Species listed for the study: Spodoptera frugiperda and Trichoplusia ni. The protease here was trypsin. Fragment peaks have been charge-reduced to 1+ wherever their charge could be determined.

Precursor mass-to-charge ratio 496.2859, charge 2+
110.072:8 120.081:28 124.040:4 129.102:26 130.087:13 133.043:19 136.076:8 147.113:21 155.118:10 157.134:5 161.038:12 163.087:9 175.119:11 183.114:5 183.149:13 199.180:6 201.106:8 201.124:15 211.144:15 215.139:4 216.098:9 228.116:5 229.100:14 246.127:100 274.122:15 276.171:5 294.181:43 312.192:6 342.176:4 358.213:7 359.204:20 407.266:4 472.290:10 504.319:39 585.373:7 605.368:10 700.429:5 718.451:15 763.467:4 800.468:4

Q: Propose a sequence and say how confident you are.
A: C(+57.02)ILTPIFK (0.99)

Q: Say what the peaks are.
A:
120.08: immonium F
129.10: y1-H2O
130.09: y1-NH3
133.04: a1
147.11: y1
183.15: internal PI-CO
211.14: internal PI
215.14: internal LT
246.13: a2
274.12: b2
276.17: y2-H2O
294.18: y2
312.19: internal LTP
358.21: internal PIF
407.27: y3
504.32: y4
605.37: y5
718.45: y6

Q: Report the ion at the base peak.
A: Peak m/z 246.127 -> a2: the first 2 residues (CI), charge 1+, minus CO.